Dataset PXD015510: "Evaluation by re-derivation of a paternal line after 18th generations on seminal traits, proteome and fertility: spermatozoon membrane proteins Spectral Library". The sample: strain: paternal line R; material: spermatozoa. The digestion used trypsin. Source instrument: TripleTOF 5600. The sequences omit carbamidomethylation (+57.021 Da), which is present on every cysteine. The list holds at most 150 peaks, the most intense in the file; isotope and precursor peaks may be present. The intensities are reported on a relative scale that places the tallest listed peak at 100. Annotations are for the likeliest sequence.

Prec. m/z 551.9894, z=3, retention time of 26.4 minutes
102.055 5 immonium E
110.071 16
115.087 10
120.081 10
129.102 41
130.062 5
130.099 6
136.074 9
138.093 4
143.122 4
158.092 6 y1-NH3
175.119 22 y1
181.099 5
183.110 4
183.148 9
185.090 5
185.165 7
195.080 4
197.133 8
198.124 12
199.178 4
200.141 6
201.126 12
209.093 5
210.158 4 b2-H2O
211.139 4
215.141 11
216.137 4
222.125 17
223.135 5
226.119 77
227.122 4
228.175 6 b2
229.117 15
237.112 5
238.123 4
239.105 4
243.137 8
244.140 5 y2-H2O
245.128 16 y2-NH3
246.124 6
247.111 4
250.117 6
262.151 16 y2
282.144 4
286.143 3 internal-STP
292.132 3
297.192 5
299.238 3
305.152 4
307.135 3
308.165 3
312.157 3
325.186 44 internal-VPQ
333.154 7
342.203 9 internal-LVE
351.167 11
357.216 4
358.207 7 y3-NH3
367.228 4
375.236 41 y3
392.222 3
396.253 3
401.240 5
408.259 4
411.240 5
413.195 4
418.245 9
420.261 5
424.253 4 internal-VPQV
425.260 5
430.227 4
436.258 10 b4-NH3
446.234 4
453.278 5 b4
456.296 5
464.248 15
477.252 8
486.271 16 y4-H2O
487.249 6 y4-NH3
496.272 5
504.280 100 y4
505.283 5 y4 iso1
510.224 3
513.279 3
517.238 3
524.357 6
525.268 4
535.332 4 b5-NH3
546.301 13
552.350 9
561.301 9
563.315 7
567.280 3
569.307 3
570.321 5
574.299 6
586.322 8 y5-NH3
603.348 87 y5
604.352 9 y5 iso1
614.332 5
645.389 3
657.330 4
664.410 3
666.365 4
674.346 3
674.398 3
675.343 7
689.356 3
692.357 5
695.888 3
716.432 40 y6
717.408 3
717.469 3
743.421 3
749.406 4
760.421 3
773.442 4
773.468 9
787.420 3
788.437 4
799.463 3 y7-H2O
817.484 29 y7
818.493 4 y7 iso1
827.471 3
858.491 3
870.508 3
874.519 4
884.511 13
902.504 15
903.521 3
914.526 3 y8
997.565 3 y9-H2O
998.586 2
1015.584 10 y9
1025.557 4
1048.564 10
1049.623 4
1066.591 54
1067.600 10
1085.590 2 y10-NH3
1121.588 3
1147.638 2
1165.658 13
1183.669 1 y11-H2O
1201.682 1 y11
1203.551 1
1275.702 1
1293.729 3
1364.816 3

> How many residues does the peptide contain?
Residues: 15.

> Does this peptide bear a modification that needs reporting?
None.

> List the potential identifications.
KVPQVSTPTLVEISR (0.99)

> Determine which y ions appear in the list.
y1, y2, y3, y4, y5, y6, y7, y8, y9 and y11.

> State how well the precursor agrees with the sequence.
With a calculated m/z of 551.9893, the error comes to +0.2 ppm.